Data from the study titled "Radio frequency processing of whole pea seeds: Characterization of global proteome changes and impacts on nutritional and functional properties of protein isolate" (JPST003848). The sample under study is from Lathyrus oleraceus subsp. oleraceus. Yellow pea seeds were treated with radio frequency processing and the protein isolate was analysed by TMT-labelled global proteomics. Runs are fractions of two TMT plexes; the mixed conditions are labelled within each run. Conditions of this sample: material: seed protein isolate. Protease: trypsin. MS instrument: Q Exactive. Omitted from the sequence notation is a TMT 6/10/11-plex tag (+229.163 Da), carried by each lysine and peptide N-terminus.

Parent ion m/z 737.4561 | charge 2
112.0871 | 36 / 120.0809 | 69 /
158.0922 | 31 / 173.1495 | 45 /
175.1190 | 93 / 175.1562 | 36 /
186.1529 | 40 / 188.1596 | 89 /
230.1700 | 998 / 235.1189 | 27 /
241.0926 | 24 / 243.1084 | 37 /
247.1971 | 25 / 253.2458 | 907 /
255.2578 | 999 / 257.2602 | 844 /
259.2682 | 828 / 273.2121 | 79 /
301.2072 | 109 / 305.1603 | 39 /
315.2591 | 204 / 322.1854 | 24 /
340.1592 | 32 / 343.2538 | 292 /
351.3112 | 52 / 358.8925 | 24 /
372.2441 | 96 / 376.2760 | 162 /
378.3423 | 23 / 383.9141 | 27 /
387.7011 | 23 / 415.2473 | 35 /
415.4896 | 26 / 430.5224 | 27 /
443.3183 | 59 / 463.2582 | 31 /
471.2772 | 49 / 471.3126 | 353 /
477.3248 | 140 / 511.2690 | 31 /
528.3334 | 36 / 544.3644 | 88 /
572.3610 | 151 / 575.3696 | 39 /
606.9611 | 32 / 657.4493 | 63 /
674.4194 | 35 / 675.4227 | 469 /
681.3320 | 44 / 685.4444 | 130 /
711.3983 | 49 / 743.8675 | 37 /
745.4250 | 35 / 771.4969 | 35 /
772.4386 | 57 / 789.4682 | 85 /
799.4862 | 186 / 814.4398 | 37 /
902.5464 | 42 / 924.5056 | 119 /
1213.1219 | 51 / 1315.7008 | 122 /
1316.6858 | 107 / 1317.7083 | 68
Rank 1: IQTLNPTTK [confident]
Modified residues: only the fixed ones
Formula: C60[13C]8H118N14[15N]2O19
Calculated monoisotopic mass: 1472.8968 Da
Precursor mass error: +0.6 ppm
Explained intensity: 38%
Bonds covered: 7 of 8
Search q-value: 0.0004
Organism: Pisum sativum
Peaks accounted for: {"intact tag": 230.1700, "y4+": 675.4227, "b2+": 471.3126, "b1+": 343.2538, "a1+": 315.2591, "b5+": 799.4862, "y1+": 376.2760, "b3+": 572.3610, "y2+": 477.3248, "b4+": 685.4444, "a3+": 544.3644, "y5+": 789.4682, "a4+": 657.4493, "a2+": 443.3183, "y5-NH3+": 772.4386, "y6+": 902.5464, "a5+": 771.4969}